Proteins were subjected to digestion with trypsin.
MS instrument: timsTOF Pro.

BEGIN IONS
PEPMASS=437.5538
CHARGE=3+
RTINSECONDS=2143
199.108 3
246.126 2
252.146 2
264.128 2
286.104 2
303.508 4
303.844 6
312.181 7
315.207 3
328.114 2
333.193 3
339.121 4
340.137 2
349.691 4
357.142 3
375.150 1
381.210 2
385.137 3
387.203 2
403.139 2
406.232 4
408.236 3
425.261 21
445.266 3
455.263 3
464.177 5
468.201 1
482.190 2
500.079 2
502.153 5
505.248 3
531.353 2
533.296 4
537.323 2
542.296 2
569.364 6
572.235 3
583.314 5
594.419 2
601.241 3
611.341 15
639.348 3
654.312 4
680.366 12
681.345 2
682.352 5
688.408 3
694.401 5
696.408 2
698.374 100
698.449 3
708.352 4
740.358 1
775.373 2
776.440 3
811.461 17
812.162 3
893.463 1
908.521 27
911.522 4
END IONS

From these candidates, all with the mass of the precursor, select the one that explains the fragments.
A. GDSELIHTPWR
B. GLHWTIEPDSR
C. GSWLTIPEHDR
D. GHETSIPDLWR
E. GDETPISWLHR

GDETPISWLHR, labeled E.

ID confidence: 0.99
Identified fragments: 199.11 internal-TP, 312.18 y2, 349.69 y5++, 375.15 a4, 385.14 b4-H2O, 387.20 internal-ISW, 403.14 b4, 406.23 y6++, 408.24 y3-NH3, 425.26 y3, 482.19 b5-H2O, 611.34 y4, 680.37 y5-H2O, 681.35 y5-NH3, 698.37 y5, 811.46 y6, 908.52 y7